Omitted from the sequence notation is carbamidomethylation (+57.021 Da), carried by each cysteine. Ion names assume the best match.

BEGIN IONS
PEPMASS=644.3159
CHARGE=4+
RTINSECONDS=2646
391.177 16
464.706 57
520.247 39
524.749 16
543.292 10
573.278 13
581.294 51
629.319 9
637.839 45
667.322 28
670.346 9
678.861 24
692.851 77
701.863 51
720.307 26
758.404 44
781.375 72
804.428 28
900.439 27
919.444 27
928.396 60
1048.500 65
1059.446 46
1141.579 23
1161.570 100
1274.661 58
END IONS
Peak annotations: {"804.428": "y7", "919.444": "y8", "1048.500": "y9", "524.749": "y9^2", "1161.570": "y10", "581.294": "y10^2", "1274.661": "y11", "637.839": "y11^2", "701.863": "y12^2", "758.404": "y13^2", "520.247": "b5", "667.322": "b6", "781.375": "b7", "928.396": "b8", "464.706": "b8^2", "1059.446": "b9", "573.278": "y5-18", "629.319": "y11-17^2", "692.851": "y12-18^2", "720.307": "internal PDVFNM(ox)"}
Suggested sequence: AHPDVFNM(ox)MLQILEDGRLTDS(fo)K
Estimated probability: 0.45
Also possible: AHPDVFNM(ox)MLQILEDGRLT(fo)DSK, 0.40; something else, 0.15
Neutral mass: 2573.234 Da

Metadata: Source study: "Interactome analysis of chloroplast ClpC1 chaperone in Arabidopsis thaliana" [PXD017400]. The sample analysed here came from Arabidopsis thaliana. Recorded for this sample: material: rosette leaf, StrepTactin affinity eluate. The digesting enzyme was trypsin. Data acquired on Q Exactive.